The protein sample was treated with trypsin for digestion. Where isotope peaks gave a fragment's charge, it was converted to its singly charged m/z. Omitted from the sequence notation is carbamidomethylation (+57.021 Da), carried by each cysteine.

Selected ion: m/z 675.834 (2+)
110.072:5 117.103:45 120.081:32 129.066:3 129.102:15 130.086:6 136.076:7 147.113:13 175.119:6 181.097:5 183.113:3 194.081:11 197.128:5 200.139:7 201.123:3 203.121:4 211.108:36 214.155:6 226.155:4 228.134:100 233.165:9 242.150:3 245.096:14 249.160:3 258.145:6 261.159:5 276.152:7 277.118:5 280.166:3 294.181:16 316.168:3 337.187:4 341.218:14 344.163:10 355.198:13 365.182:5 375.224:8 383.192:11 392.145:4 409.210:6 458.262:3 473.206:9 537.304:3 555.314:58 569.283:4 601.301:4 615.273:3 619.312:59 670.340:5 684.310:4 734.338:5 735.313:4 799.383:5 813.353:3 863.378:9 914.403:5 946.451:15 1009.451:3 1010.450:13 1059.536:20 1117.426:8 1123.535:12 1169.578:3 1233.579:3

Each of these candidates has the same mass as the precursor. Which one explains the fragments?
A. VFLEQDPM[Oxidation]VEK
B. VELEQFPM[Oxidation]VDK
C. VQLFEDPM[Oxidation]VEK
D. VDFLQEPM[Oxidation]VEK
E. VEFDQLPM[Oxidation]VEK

C - VQLFEDPM[Oxidation]VEK. The b and y ions that match come to 5 for A, 2 for B, 10 for C, 4 for D and 4 for E.

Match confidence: 99%
Matched peaks:
F immonium	120.081
y1-H2O	129.102
y1-NH3	130.086
y1	147.113
a2	200.139
b2-NH3	211.108
internal QL-CO	214.155
b2	228.134
internal LF-CO	233.165
internal QL	242.150
internal PM[Oxidation]	245.096
y2-H2O	258.145
internal LF	261.159
y2	276.152
internal FE	277.118
b3	341.218
internal PM[Oxidation]V	344.163
y3	375.224
internal FED	392.145
y4-CH4SO	458.262
internal PM[Oxidation]VE	473.206
y5-CH4SO	555.314
y5-H2O	601.301
y5	619.312
y6-CH4SO	670.340
y6	734.338
y7-CH4SO	799.383
y7	863.378
y8-CH4SO	946.451
y8	1010.450
y9-CH4SO	1059.536
y9	1123.535
y10-H2O	1233.579